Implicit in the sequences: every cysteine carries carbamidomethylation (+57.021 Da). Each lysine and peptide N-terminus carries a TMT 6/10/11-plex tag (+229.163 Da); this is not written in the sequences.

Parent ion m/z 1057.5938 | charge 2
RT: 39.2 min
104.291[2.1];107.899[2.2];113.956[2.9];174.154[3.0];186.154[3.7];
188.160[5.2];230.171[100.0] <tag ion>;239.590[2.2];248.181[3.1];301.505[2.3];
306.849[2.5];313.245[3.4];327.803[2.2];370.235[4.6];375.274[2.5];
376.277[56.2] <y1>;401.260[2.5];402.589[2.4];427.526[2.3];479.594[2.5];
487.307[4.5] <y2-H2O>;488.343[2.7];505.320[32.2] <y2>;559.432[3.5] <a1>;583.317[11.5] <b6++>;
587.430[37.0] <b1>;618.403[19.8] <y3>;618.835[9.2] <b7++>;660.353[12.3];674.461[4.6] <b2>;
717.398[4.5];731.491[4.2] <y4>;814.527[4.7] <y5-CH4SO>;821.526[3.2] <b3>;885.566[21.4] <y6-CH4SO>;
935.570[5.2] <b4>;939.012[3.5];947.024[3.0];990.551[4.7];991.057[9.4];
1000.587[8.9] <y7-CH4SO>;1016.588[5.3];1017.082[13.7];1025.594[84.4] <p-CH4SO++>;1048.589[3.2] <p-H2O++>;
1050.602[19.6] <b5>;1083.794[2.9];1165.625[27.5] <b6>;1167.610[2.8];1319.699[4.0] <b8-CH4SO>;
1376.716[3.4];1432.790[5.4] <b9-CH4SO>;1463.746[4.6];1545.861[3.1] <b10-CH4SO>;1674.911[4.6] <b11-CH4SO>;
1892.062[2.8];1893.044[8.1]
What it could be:
#1 KSFNDDAM(ox)LIEK, probability 99%
Formula: C85[13C]12H159N18[15N]3O28S | Precursor error: +1.5 ppm | Bond coverage: 11 of 11 | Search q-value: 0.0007 | Species: Mus musculus | Precursor neutral mass: 2113.173 Da | Order taken from the database: none

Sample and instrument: The sample derives from Mus musculus. Sample details: strain: C57BL/6 background; material: tibialis anterior muscle; health: mixed: healthy and Duchenne muscular dystrophy models; time: 80 weeks of age; multiplexed genotypes: wild type, mdx, mdx52 (3 mice each); fraction: IEF fraction 60. Proteolytic enzyme: trypsin. MS/MS on Q Exactive, fragmentation by HCD.